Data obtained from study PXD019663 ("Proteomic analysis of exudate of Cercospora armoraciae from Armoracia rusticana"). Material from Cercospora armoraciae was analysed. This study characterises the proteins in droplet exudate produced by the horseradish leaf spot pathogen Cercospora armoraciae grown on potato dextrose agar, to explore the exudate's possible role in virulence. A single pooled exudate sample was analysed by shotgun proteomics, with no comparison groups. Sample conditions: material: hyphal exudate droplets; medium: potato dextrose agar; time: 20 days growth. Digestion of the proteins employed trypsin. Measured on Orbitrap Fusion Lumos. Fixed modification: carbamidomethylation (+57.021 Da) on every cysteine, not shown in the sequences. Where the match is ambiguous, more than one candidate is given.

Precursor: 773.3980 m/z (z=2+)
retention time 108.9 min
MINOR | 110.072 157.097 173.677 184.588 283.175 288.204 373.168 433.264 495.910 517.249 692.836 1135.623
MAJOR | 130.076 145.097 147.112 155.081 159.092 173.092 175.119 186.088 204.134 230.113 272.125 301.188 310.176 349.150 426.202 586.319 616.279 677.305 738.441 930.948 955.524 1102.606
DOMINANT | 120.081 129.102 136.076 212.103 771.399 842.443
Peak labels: y1 +K 147.112; y2 +Y 310.176; y4 +YL 586.319; y6 +GQ 771.399; y7 +A 842.443; y8 +L 955.524; b2 +AT 173.092; b3 +G 230.113; y1-H2O 129.102; b2-H2O 155.081; b3-H2O 212.103; b5-H2O 426.202; a2 145.097; GV internal 157.097; GQ internal 186.088; GVD internal 272.125; GQY internal 349.150; immonium F 120.081; immonium Y 136.076
Peptide call: ATGVDFLAGQYLYK
Estimated probability: 0.99
Other candidates: none found
Calculated monoisotopic mass: 1544.7875 Da; Share of listed intensity explained: 68%; Measured neutral mass: 1544.781 Da